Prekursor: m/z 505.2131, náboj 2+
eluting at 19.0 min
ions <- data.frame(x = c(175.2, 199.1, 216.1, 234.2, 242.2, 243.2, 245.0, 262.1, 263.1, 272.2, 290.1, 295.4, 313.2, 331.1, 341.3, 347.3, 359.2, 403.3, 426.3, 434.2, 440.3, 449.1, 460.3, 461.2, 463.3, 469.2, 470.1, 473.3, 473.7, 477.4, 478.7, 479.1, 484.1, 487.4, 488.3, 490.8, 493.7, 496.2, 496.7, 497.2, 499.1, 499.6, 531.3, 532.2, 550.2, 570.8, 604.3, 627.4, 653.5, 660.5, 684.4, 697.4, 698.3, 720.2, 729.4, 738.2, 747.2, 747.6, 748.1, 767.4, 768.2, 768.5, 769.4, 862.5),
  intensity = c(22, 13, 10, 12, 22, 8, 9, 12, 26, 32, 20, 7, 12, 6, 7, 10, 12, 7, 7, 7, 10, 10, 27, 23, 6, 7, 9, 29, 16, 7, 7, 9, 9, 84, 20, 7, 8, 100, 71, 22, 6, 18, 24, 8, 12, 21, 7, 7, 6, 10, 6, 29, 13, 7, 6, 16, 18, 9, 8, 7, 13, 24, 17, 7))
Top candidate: M[+15.9949]DSEAGLDR
Estimated confidence: high
Mods: oxidation on M1
Theoretical neutral mass: 1008.4182 Da
Mass error: -6.5 ppm
Share of listed intensity explained: 30%
Backbone bonds with an ion: 7 of 8
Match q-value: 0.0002
Precursor neutral mass: 1008.412 Da
Residues whose order the peaks leave open: S3-E4
Explained peaks: y1 = 175.2; y2 = 290.1; y3 = 403.3; y4 = 460.3; y5 = 531.3; y8 = 862.5; b2 = 263.1; b4 = 479.1; b5 = 550.2; b7 = 720.2; y2-H2O = 272.2; y7-H2O = 729.4; b2-H2O = 245.0; precursor-H2O^2 = 496.2

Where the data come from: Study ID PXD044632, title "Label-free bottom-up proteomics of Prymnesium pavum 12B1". Sample from Prymnesium parvum. Sample details: strain: 12B1; material: lyophilized cell pellet; extract: tryptic peptides (urea/SDS lysate). Peptides were generated by digestion with trypsin. The instrument in this experiment was Orbitrap Fusion; ions were fragmented by CID. Low-resolution MS/MS; allow 0.5 m/z on fragment masses.